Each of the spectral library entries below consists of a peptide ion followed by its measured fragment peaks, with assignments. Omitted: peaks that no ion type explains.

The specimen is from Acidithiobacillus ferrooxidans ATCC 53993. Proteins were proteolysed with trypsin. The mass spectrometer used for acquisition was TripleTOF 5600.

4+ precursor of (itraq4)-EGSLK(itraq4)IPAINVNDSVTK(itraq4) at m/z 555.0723
141.10	4	internal PA-CO
145.11	20	cleaved tag
169.10	8	internal PA
230.08	4	internal ND
246.17	15	y3++
274.15	9	b1+
282.18	5	internal IPA
291.22	45	y1+
331.17	3	b2+
374.25	5	y2-H2O+
375.24	4	y2-NH3+
392.26	100	y2+
396.22	11	internal PAIN
400.19	7	b3-H2O+
418.21	13	b3+
491.33	21	y3+
503.29	6	a4+
513.28	6	b4-H2O+
530.34	22	internal GSLK(itraq4)
531.29	7	b4+
560.36	4	y4-H2O+
578.36	20	y4+
675.39	5	y5-H2O+
693.38	14	y5+
775.49	11	a5+
790.42	5	y6-NH3+
803.48	59	b5+
807.43	9	y6+
888.57	23	a6+
898.55	3	b6-H2O+
916.57	24	b6+
1013.62	12	b7+
1056.66	17	a8+
1084.65	61	b8+
1169.75	7	a9+
1197.74	13	b9+
1311.78	30	b10+
Chance of being right: 99%

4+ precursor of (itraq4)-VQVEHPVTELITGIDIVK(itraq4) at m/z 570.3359
102.06	5	Imm-E
110.07	15	Imm-H
145.11	19	cleaved tag
201.12	13	internal VT
215.14	5	internal IT
216.18	5	a1+
229.12	10	internal VE
244.18	11	b1+
286.14	8	internal GID
291.22	84	y1+
298.17	12	internal PVT
369.21	26	b5++
372.24	34	b2+
390.28	83	y2+
427.22	17	internal PVTE
443.31	8	a3+
471.31	34	b3+
503.37	27	y3+
600.35	100	b4+
618.39	46	y4+
719.40	7	b5-H2O+
731.48	5	y5+
737.41	74	b5+
788.51	10	y6+
834.45	12	b6+
889.55	7	y7+
933.53	12	b7+
1016.56	30	b8-H2O+
1034.58	5	b8+
1145.60	35	b9-H2O+
1163.62	10	b9+
1276.70	31	b10+
Chance of being right: 99%

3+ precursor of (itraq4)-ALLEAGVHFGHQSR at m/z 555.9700
110.07	93	Imm-H
145.11	61	cleaved tag
175.12	47	y1+
216.15	37	b1+
329.23	74	b2+
342.16	30	internal HFG
372.19	26	y3-H2O+
390.21	16	y3+
414.32	21	a3+
434.71	12	y7++
442.32	51	b3+
567.27	24	y5-NH3+
571.35	76	b4+
584.30	100	y5+
681.40	20	b6-H2O+
699.42	72	b6+
714.33	11	y6-NH3+
731.36	92	y6+
798.49	22	b7+
851.38	11	y7-NH3+
868.43	50	y7+
1024.51	13	y9+
1095.56	14	y10+
1224.59	9	y11+
Chance of being right: 99%